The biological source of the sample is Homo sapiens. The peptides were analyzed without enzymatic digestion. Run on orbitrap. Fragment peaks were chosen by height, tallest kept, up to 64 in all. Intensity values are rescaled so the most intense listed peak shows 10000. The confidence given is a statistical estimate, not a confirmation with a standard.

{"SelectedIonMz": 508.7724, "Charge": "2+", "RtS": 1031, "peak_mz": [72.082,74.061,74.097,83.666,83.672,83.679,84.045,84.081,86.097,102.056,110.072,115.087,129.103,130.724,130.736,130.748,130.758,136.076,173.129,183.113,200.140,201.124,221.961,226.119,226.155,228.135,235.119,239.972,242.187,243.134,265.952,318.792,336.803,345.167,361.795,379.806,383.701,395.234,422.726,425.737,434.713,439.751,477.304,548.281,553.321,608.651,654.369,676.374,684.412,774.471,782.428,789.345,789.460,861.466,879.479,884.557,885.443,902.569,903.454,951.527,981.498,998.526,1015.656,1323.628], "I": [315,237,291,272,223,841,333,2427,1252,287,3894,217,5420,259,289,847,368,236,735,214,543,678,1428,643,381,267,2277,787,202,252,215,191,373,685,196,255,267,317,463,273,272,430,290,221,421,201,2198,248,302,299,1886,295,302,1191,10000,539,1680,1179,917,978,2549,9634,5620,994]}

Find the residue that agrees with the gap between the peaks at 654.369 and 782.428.
The gap amounts to 128.059; the matching residue is glutamine (Q) at residue mass 128.059.

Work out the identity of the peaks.
y7 = 879.479 | Imm-H = 110.072 | b2 = 235.119 | y5 = 654.369 | y6 = 782.428 | b7 = 885.443 | Imm-L/I = 86.097 | y7-H2O = 861.466 | b3-H2O = 345.167 | y4 = 553.321 | Imm-Q-NH3 = 84.045 | b7-NH3++ = 434.713 | y2-NH3 = 243.134 | Imm-T = 74.061

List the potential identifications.
HPQTHRQL
Conf.: confident, 99%

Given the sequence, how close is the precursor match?
The error is -0.9 ppm relative to the theoretical m/z of 508.7729.

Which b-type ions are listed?
b2 and b7.

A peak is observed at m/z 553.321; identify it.
Assignment for m/z 553.321: y4, i.e. the last 4 residues (HRQL), charge 1+.

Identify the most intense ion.
The peak at m/z 879.479 belongs to y7, i.e. the last 7 residues (PQTHRQL), charge 1+.